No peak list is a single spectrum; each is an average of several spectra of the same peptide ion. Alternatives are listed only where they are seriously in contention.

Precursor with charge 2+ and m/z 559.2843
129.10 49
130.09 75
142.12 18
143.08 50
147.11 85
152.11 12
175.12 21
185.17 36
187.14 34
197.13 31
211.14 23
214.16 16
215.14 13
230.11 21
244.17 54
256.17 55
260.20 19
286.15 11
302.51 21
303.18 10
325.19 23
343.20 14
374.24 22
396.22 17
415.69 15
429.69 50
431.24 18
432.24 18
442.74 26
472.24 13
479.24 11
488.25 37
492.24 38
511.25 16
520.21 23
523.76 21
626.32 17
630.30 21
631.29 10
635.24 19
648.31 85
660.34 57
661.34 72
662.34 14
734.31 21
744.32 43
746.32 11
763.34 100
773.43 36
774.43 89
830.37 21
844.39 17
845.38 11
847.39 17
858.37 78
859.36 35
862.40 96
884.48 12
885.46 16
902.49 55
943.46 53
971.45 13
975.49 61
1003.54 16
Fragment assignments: 129.10 -> y1-H2O, 130.09 -> y1-NH3, 143.08 -> b2, 147.11 -> y1, 256.17 -> b3, 260.20 -> y2, 374.24 -> y3, 429.69 -> b8++, 479.24 -> y8-H2O++, 488.25 -> y8++, 511.25 -> y4, 523.76 -> y9++, 630.30 -> y5-H2O, 631.29 -> y5-NH3, 648.31 -> y5, 744.32 -> b7, 763.34 -> y6, 830.37 -> a8, 844.39 -> y7-H2O, 845.38 -> y7-NH3, 858.37 -> b8, 859.36 -> b8 isotope, 862.40 -> y7, 975.49 -> y8
Plausible peptides:
#1 AALVDHDNIK plus a sodium ion in place of a proton (+21.982 Da), site not determined (very strong, 99%)

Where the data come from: The sample was obtained from Escherichia coli. Dissociation method: HCD.